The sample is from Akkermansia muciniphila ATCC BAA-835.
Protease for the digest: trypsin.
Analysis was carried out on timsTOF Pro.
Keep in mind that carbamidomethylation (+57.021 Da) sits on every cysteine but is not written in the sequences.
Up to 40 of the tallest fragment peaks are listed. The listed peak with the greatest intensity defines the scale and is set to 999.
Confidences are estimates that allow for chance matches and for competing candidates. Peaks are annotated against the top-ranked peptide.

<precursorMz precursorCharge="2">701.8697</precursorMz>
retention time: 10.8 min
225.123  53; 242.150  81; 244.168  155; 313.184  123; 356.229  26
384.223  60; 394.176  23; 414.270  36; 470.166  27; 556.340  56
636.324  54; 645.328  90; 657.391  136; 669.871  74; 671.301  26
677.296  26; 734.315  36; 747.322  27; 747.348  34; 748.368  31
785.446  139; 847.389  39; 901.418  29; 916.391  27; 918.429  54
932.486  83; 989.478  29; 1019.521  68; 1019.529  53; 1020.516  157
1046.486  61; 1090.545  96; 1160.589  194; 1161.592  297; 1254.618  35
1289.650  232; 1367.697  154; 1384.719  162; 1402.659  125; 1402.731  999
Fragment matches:
- 1402.731: p
- 1161.592: y12
- 1289.650: y13
- 244.168: y2
- 785.446: y8
- 657.391: y7
- 313.184: b3
- 1090.545: y11
- 645.328: y13^2
- 932.486: y9
- 242.150: b2
- 669.871: p-CH4SO^2
- 1019.521: y10
- 1046.486: b11
- 384.223: b4
- 556.340: y6
- 918.429: b9
- 636.324: y13-H2O^2
- 225.123: b2-NH3
- 847.389: b8
- 414.270: y4
- 901.418: b9-NH3
- 989.478: b10
- 356.229: a4
Best candidate: IQAASM(+15.99)QTAAGIPK, 0.99
Elemental formula: C59H103N17O20S | Theoretical neutral mass: 1401.7286 Da | Precursor error: -2.7 ppm | Cleavages seen: 12 of 13 | Organism: Akkermansia muciniphila | Measured neutral mass: 1401.725 Da | Residues whose order the peaks leave open: P13-K14